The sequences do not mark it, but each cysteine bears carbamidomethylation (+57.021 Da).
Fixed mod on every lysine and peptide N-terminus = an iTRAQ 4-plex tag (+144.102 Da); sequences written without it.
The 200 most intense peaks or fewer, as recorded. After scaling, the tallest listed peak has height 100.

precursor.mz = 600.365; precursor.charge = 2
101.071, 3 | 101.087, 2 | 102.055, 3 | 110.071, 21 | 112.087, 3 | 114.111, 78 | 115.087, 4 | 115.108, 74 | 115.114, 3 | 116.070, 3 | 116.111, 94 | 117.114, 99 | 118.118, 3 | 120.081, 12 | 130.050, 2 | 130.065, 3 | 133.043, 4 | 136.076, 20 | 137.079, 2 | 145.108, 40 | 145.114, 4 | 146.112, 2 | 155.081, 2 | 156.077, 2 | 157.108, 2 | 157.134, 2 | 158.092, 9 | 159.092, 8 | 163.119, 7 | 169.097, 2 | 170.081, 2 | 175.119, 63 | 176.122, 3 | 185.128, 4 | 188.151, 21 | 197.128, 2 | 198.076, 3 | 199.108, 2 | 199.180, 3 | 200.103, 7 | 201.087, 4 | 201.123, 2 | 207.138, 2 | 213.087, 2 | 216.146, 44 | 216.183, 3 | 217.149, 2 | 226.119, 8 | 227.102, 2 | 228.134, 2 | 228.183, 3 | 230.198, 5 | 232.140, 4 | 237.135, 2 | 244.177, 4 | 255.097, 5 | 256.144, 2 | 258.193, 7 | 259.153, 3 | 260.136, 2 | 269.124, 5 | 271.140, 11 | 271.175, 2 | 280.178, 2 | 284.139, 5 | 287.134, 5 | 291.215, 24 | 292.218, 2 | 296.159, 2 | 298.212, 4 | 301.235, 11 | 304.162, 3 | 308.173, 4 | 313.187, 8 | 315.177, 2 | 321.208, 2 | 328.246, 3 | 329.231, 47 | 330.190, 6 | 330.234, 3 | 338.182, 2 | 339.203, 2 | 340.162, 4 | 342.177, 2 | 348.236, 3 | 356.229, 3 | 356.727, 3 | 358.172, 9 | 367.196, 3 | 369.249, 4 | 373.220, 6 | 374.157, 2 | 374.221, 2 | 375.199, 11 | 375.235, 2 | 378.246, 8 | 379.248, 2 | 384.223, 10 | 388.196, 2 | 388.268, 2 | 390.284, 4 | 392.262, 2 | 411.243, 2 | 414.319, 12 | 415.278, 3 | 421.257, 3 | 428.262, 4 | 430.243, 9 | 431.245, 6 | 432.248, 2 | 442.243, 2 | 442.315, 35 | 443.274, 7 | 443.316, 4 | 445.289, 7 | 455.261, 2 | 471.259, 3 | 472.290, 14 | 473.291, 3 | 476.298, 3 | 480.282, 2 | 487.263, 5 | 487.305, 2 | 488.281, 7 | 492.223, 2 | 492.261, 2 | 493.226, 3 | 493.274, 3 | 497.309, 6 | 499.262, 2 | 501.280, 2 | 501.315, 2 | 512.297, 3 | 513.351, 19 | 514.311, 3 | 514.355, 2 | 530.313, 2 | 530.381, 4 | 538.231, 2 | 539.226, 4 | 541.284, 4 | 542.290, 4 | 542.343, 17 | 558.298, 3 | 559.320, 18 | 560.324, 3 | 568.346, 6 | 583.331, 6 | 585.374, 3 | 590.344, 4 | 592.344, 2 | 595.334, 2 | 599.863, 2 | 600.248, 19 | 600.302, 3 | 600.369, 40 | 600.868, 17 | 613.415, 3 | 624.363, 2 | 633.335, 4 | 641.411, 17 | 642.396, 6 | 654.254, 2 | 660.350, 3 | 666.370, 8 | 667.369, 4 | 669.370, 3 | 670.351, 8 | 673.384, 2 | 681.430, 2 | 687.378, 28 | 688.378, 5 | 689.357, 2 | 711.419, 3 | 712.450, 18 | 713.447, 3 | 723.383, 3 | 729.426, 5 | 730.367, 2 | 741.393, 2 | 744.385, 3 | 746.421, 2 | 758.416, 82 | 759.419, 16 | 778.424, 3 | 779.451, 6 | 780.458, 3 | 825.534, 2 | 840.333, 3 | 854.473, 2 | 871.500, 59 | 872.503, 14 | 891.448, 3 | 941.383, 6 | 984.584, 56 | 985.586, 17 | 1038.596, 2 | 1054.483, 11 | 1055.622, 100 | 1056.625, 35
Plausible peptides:
1) ALLAQAIAER (99%)
PTMs: only the fixed ones
Molecular formula: C50[13C]3H94N15[15N]O15
Calculated monoisotopic mass: 1198.7156 Da
Matched intensity: 63%
Backbone bonds with an ion: 9 of 9
Measured neutral mass: 1198.715 Da
Fragment assignments:
- immonium Q, 101.07
- immonium E, 102.06
- immonium R-17, 112.09
- reporter, 114.11
- reporter, 115.11
- reporter, 115.11
- reporter, 116.11
- reporter, 117.11
- reporter iso1, 118.12
- whole tag, 145.11
- whole tag iso1, 146.11
- y1-18, 157.11
- internal LA-28, 157.13
- y1-17, 158.09
- y1, 175.12
- y1 iso1, 176.12
- internal LA, 185.13
- a1, 188.15
- internal AQ, 200.10
- internal AE, 201.09
- b1, 216.15
- b1 iso1, 217.15
- internal AQA, 271.14
- y2-17, 287.13
- internal LLA, 298.21
- a2, 301.24
- y2, 304.16
- internal LAQ, 313.19
- b2, 329.23
- b2 iso1, 330.23
- y3-17, 358.17
- y3, 375.20
- internal LAQA, 384.22
- a3, 414.32
- b3, 442.32
- b3 iso1, 443.32
- y4-17, 471.26
- y4, 488.28
- b4, 513.35
- b4 iso1, 514.36
- y5-17, 542.29
- y5, 559.32
- y5 iso1, 560.32
- prec^2, 600.37
- prec^2 iso1, 600.87
- a5, 613.42
- b5, 641.41
- y6-18, 669.37
- y6-17, 670.35
- y6, 687.38
- y6 iso1, 688.38
- b6, 712.45
- b6 iso1, 713.45
- y7-17, 741.39
- y7, 758.42
- y7 iso1, 759.42
- b7, 825.53
- y8-17, 854.47
- y8, 871.50
- y8 iso1, 872.50
- y9, 984.58
- y9 iso1, 985.59

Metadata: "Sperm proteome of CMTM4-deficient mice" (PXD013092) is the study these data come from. The sample originates from Mus musculus. Sample conditions: material: sperm; itraq mix: Cmtm4 knockout and wild type. The protease used was trypsin. MS/MS acquired on Q Exactive.